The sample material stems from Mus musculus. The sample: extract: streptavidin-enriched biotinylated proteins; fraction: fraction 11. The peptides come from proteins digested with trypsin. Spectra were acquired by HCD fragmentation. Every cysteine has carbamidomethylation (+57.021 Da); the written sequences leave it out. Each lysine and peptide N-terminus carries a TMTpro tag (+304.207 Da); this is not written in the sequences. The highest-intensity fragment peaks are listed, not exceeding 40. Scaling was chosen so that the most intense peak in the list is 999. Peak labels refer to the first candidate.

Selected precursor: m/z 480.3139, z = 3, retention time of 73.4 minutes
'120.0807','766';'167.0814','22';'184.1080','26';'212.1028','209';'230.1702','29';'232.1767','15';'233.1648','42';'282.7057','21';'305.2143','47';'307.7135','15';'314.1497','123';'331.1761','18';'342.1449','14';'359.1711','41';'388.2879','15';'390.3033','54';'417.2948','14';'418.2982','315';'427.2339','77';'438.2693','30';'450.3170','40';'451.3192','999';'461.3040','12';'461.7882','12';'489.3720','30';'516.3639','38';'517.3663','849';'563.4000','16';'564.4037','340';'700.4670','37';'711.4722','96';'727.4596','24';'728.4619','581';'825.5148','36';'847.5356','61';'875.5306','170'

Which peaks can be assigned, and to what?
{"451.3192": "y_1", "564.4037": "y_2", "282.7057": "y_2++", "711.4722": "y_3", "825.5148": "y_4", "461.7882": "y_5++", "418.2982": "b_1", "517.3663": "b_2", "728.4619": "b_4", "875.5306": "b_5", "390.3033": "a_1", "489.3720": "a_2", "700.4670": "a_4", "847.5356": "a_5", "184.1080": "int PN-CO", "212.1028": "int PN", "359.1711": "int PNF", "120.0807": "immonium F", "305.2143": "intact tag"}

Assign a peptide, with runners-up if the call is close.
IVPNFIK
Posterior probability: 0.99